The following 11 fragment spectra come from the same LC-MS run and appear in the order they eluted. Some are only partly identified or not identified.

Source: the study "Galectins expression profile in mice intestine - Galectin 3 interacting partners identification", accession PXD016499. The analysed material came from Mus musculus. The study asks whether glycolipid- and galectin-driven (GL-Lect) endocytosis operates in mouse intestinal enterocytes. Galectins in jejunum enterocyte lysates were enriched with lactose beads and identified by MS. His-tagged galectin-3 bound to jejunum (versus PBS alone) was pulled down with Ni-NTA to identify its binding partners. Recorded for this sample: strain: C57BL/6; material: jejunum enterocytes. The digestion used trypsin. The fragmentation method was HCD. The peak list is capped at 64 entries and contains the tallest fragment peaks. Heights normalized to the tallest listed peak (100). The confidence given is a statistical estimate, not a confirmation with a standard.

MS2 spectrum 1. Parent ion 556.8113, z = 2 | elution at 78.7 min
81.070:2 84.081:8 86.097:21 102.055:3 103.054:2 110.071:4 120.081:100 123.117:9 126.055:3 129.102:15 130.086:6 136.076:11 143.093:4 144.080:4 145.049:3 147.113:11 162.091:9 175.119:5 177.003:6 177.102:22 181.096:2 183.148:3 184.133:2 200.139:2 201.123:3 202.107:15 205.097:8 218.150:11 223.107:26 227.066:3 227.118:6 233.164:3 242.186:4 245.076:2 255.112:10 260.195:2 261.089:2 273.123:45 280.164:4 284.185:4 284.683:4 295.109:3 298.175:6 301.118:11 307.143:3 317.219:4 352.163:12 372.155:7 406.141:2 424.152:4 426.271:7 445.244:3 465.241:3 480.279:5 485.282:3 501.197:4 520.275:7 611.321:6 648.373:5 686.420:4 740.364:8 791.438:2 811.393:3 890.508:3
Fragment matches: 223.11: y2 +FG, 520.28: y5 +PTV, 648.37: y6 +K, 205.10: b2 +GF, 352.16: b3 +F, 465.24: b4 +I, 791.44: b7 +KPT, 890.51: b8 +V, 177.10: a2, 280.16: int. PTV-H2O, 298.18: int. PTV, 426.27: int. KPTV, 445.24: int. PTVF, 84.08: imm. K-NH3, 86.10: imm. L/I, 120.08: imm. F
What it could be:
1. GFFIKPTVFG, probability 0.98
Modified residues: none
Calculated mass: 1111.6066 Da
Mass error: +1.3 ppm
Neutral mass: 1111.608 Da

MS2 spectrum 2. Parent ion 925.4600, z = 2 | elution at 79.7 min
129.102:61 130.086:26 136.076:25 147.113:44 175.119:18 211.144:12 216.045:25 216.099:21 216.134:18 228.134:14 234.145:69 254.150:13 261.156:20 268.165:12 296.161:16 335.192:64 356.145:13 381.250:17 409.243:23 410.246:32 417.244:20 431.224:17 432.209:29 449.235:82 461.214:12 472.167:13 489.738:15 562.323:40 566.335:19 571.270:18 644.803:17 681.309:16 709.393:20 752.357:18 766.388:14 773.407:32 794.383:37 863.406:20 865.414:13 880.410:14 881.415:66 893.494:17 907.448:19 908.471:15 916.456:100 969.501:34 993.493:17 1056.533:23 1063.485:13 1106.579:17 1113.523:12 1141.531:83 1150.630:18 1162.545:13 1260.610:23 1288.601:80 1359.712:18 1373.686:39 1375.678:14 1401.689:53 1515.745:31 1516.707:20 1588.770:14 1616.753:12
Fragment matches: 147.11: y1 +K, 234.15: y2 +S, 335.19: y3 +T, 449.24: y4 +N, 562.32: y5 +I, 709.39: y6 +F, 969.50: y8 +PY, 1056.53: y9 +S, 773.41: y13++, 461.21: b3 +[+42.0106]-FDR, 794.38: b6 +GYI, 881.42: b7 +S, 489.74: b8++ +P, 1141.53: b9 +Y, 571.27: b9++, 1288.60: b10 +F, 644.80: b10++, 1401.69: b11 +I, 129.10: y1-H2O, 130.09: y1-NH3, 216.13: y2-H2O, 431.22: y4-H2O, 432.21: y4-NH3, 863.41: b7-H2O, 766.39: a6, 1260.61: a10, 1373.69: a11, 916.46: p-H2O++, 216.10: int. NT, 228.13: int. IN, 136.08: imm. Y
What it could be:
1. [+42.0106]-FDRGYISPYFINTSK, probability 0.55
Neutral mass: 1848.905 Da

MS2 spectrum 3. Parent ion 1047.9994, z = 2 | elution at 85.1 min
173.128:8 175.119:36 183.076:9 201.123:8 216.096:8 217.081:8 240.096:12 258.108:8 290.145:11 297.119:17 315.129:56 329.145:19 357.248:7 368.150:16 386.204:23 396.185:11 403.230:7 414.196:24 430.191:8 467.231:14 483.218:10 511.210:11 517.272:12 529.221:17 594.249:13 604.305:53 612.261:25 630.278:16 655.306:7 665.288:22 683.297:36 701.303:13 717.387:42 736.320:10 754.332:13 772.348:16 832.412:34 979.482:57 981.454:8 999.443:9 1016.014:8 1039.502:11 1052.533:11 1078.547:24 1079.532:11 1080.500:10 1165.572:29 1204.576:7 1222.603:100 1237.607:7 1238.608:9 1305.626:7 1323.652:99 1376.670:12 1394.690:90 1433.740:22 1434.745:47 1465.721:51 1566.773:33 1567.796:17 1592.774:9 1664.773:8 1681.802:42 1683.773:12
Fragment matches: 175.12: y1 +R, 290.15: y2 +D, 403.23: y3 +L, 517.27: y4 +N, 604.31: y5 +S, 717.39: y6 +I, 832.41: y7 +D, 979.48: y8 +F, 1078.55: y9 +V, 1165.57: y10 +S, 1222.60: y11 +G, 1323.65: y12 +T, 1394.69: y13 +A, 1465.72: y14 +A, 1566.77: y15 +T, 1681.80: y16 +D, 258.11: b3 +[+42.0106]-GTG, 315.13: b4 +G, 414.20: b5 +V, 529.22: b6 +D, 630.28: b7 +T, 701.30: b8 +A, 772.35: b9 +A, 386.20: y3-NH3, 1305.63: y12-H2O, 1376.67: y13-H2O, 1664.77: y16-NH3, 183.08: b2-H2O, 240.10: b3-H2O, 297.12: b4-H2O, 396.19: b5-H2O, 511.21: b6-H2O, 612.26: b7-H2O, 683.30: b8-H2O, 754.33: b9-H2O, 999.44: b12-H2O, 173.13: int. IS-CO, 201.12: int. IS, 216.10: int. TGG, 217.08: int. DT, 329.15: int. GGVD, 430.19: int. DISN
What it could be:
1. [+42.0106]-GTGGVDTAATGSVFDISNLDR, probability 0.70
Neutral mass: 2093.984 Da

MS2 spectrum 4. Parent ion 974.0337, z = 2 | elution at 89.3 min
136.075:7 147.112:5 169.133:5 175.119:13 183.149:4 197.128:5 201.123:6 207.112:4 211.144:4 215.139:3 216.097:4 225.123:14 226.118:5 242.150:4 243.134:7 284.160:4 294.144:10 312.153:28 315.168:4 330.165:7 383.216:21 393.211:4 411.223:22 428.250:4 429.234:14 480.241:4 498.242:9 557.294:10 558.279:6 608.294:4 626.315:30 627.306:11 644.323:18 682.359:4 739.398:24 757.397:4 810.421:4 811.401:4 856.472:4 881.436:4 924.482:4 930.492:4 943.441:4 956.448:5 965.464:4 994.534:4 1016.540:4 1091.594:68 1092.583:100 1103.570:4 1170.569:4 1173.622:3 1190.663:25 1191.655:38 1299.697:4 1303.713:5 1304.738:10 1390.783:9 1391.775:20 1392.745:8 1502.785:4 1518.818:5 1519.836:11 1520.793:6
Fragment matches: 175.12: y1 +R, 383.22: y3 +AH, 810.42: y7, 994.53: y9 +AL, 1091.59: y10 +P, 1190.66: y11 +V, 1390.78: y13 +SI, 243.13: b2 +[+42.0106]-IS, 330.17: b3 +S, 429.23: b4 +V, 557.29: b5 +Q, 644.32: b6 +S, 856.47: b8 +IV, 225.12: b2-H2O, 312.15: b3-H2O, 411.22: b4-H2O, 626.32: b6-H2O, 739.40: b7-H2O, 215.14: a2, 169.13: int. VP-CO, 197.13: int. VP, 201.12: int. SI, 216.10: int. QS, 315.17: int. SVQ, 428.25: int. VQSI
What it could be:
1. [+42.0106]-ISSVQSIVPALEIANAHR, probability 0.90
Modified residues: acetylation on the N-terminus
Calculated mass: 1946.0585 Da
Mass error: -2.9 ppm
Neutral mass: 1946.053 Da

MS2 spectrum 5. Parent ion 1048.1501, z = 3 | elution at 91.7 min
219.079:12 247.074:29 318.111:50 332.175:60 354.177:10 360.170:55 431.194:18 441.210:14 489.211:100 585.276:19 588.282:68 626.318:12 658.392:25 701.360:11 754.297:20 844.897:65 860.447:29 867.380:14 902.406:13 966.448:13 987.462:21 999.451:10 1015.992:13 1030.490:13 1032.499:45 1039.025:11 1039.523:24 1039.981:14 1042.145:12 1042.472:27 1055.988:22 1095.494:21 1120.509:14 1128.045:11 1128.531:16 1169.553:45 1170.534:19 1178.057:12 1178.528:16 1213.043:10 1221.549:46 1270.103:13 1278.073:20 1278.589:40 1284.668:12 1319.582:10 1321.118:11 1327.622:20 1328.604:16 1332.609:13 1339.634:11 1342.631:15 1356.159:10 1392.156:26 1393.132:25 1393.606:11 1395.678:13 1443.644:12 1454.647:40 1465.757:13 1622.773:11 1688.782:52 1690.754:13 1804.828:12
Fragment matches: 658.39: y5, 860.45: y7 +SD, 1032.50: y9 +GD, 1169.55: y10 +H, 1332.61: y11 +Y, 1688.78: y15, 844.90: y15++, 902.41: y16++ +D, 1120.51: y20++, 1221.55: y22++ +SD, 1278.07: y23++ +I, 1327.62: y24++ +V, 1392.16: y25++ +E, 360.17: b2 +[+26.0157]-FW, 489.21: b3 +E, 588.28: b4 +V, 701.36: b5 +I, 585.28: b9++, 1339.63: b11 +GI, 1454.65: b12 +D, 987.46: b17++, 1055.99: b18++ +H, 1213.04: y22-NH3++, 332.18: a2, 1042.15: p-H2O+++, 1042.47: p-NH3+++
What it could be:
1. [+26.0157]-FWEVISDEHGIDPTGTYHGDSDLQLER, probability 0.60
Neutral mass: 3141.428 Da

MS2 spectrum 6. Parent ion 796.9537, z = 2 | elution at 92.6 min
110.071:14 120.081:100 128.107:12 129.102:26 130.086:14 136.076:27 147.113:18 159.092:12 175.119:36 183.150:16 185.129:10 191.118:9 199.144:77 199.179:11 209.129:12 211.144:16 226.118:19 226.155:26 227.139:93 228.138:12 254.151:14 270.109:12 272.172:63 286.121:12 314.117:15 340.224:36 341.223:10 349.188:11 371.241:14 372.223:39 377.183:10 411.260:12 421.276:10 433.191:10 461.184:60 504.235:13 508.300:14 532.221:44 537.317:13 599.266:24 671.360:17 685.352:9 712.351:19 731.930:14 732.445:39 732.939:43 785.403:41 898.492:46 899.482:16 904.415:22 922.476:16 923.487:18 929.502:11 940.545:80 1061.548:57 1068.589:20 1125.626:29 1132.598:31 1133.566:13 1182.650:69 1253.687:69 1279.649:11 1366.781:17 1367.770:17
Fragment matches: 175.12: y1 +R, 940.55: y8, 1125.63: y11 +GGA, 1182.65: y12 +G, 1253.69: y13 +A, 1366.78: y14 +I, 227.14: b2 +[+42.0106]-AL, 340.22: b3 +I, 411.26: b4 +A, 209.13: b2-H2O, 199.14: a2, 226.12: int. GAP
What it could be:
1. [+42.0106]-ALIAGGGAPEIELALR, probability 0.35
Neutral mass: 1591.893 Da

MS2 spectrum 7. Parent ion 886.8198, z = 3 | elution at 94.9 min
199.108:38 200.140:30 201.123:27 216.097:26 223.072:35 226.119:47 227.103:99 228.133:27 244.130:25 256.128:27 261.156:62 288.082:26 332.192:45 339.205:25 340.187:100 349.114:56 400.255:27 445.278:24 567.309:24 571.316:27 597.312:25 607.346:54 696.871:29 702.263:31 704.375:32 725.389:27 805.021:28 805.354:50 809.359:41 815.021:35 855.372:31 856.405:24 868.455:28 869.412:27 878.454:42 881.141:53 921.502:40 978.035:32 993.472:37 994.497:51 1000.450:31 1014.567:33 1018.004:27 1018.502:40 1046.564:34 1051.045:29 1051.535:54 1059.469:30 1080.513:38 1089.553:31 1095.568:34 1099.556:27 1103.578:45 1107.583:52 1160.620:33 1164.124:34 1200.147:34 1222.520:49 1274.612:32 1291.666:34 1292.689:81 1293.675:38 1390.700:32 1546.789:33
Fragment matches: 261.16: y2 +NK, 332.19: y3 +A, 445.28: y4 +L, 607.35: y10++, 921.50: y16++, 978.04: y17++ +L, 1046.56: y18++ +H, 1103.58: y19++ +N, 227.10: b2 +[+26.0157]-AE, 340.19: b3 +I, 567.31: b5 +IN, 704.38: b6 +H, 994.50: b17++, 1051.05: b18++ +I, 1107.58: b19++ +L, 1164.12: b20++ +L, 244.13: y2-NH3, 199.11: a2, 881.14: p-NH3+++
What it could be:
1. [+26.0157]-AEIINHLADLLTDQREEILLANK, probability 0.85
Modified residues: an acetaldehyde adduct on the N-terminus
Calculated mass: 2657.4388 Da
Mass error: -0.5 ppm
Neutral mass: 2657.438 Da

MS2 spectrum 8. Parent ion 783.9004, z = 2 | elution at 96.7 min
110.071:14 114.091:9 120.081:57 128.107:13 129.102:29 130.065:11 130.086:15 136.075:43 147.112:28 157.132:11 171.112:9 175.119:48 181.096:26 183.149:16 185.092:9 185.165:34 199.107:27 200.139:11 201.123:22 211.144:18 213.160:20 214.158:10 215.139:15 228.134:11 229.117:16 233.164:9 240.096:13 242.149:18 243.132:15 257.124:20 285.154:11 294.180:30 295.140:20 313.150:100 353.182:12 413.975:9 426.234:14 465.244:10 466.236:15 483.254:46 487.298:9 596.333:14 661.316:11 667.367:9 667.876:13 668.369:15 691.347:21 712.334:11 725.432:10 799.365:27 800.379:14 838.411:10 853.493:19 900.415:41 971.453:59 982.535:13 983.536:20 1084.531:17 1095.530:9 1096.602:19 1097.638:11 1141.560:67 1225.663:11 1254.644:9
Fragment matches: 175.12: y1 +R, 712.33: y5, 799.37: y6 +S, 900.42: y7 +T, 971.45: y8 +A, 1084.53: y9 +L, 1141.56: y10 +G, 1254.64: y11 +L, 199.11: b2 +[+42.0106]-VG, 313.15: b3 +N, 426.23: b4 +L, 483.25: b5 +G, 596.33: b6 +L, 667.37: b7 +A, 181.10: b2-H2O, 295.14: b3-H2O, 465.24: b5-H2O, 466.24: b5-NH3, 114.09: a1, 171.11: a2, 285.15: a3, 200.14: int. NL-CO, 228.13: int. NL, 242.15: int. GLA, 120.08: imm. F
What it could be:
1. [+42.0106]-VGNLGLATSFFNER, probability 0.85
Modified residues: acetylation on the N-terminus
Calculated mass: 1565.7838 Da
Mass error: +1.6 ppm
Neutral mass: 1565.786 Da

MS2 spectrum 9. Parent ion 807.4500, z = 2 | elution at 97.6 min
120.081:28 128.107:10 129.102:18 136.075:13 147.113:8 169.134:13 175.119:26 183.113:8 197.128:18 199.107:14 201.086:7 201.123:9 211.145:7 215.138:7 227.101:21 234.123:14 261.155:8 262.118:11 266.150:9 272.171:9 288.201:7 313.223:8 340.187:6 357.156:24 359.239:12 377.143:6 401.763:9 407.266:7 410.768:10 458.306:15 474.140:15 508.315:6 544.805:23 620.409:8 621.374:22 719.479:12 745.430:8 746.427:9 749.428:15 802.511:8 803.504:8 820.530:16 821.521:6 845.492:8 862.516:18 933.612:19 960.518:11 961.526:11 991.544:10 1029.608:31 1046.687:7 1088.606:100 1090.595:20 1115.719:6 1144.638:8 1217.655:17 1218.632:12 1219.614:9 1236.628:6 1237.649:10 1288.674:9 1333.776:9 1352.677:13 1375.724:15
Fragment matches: 147.11: y1 +K, 261.16: y2 +N, 197.13: b2 +[+26.0157]-VA, 357.16: b3 +C[+57.0215], 129.10: y1-H2O, 1237.65: b11-NH3, 169.13: a2
What it could be:
1. [+26.0157]-VAC[+57.0215]ITEQVLTLVNK, probability 0.40
Neutral mass: 1612.885 Da

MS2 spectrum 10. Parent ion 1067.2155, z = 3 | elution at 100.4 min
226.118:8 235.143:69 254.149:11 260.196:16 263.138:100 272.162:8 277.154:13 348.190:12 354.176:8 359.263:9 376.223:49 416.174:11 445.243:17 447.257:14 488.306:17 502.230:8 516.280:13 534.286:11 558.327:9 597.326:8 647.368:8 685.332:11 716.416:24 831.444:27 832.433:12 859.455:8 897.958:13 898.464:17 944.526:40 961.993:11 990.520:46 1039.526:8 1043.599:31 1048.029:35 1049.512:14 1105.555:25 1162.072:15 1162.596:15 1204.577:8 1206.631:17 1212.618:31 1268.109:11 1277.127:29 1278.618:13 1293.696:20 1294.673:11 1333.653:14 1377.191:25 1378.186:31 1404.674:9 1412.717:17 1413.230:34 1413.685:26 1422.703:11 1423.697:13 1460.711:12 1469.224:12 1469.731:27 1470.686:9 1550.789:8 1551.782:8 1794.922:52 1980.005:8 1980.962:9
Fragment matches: 260.20: y2 +IK, 359.26: y3 +V, 488.31: y4 +E, 716.42: y6 +LD, 831.44: y7 +D, 944.53: y8 +L, 1043.60: y9 +V, 1293.70: y11 +SY, 1550.79: y13 +QE, 1794.92: y15 +PF, 897.96: y15++, 961.99: y16++ +K, 1980.01: y17 +G, 990.52: y17++, 1048.03: y18++ +N[+0.9840], 1105.56: y19++ +D, 1162.07: y20++ +L, 1212.62: y21++ +T, 1277.13: y22++ +E, 1333.65: y23++ +L, 1377.19: y24++ +S, 1412.72: y25++ +A, 1469.22: y26++ +L, 263.14: b2 +VY, 376.22: b3 +L, 447.26: b4 +A, 534.29: b5 +S, 647.37: b6 +L, 1039.53: y18-NH3++, 1268.11: y22-H2O++, 1460.71: y26-NH3++, 516.28: b5-H2O, 859.46: b8-H2O, 235.14: a2, 254.15: int. LAS-H2O, 272.16: int. LAS, 277.15: int. YL, 348.19: int. YLA, 416.17: int. DN[+0.9840]GK, 502.23: int. PFQE, 898.46: y15++ 13C, 1413.23: y25++ 13C, 1469.73: y26++ 13C, 1551.78: y13 13C
What it could be:
1. VYLASLETLDN[+0.9840]GKPFQESYVLDLDEVIK, probability 0.98
Modified residues: deamidation on N11
Calculated mass: 3198.6224 Da
Mass error: +0.7 ppm
Neutral mass: 3198.625 Da

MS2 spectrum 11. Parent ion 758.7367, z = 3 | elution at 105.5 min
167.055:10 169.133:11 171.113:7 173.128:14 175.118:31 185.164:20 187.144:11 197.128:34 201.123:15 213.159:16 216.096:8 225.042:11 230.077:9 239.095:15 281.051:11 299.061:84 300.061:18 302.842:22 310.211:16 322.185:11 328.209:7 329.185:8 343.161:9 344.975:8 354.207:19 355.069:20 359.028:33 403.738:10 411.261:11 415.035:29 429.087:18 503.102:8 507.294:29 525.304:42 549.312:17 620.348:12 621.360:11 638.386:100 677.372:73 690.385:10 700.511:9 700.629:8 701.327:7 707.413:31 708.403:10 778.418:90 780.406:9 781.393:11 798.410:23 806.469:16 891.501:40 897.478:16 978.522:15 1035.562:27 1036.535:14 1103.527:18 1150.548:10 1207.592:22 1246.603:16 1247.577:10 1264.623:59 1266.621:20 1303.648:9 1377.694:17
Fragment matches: 175.12: y1 +R, 322.19: y2 +F, 549.31: y4 +NL, 620.35: y5 +A, 677.37: y6 +G, 778.42: y7 +T, 891.50: y8 +L, 978.52: y9 +S, 1035.56: y10 +G, 1207.59: y12 +GD, 1264.62: y13 +G, 1377.69: y14 +I, 197.13: b2 +[+26.0157]-LG, 310.21: b3 +I, 411.26: b4 +T, 525.30: b5 +N, 638.39: b6 +L, 798.41: b7 +C[+57.0215], 897.48: b8 +V, 1246.60: y13-H2O, 507.29: b5-H2O, 621.36: b6-NH3, 780.41: b7-H2O, 781.39: b7-NH3, 169.13: a2, 171.11: int. GI, 173.13: int. SL-CO, 185.16: int. VI-CO, 201.12: int. SL, 213.16: int. VI, 216.10: int. TN, 230.08: int. GGD, 343.16: int. IGGD
What it could be:
1. [+26.0157]-LGITNLC[+57.0215]VIGGDGSLTGANLFR, probability 0.85
Modified residues: an acetaldehyde adduct on the N-terminus and carbamidomethylation on C7
Calculated mass: 2273.1838 Da
Mass error: +2.0 ppm
Neutral mass: 2273.188 Da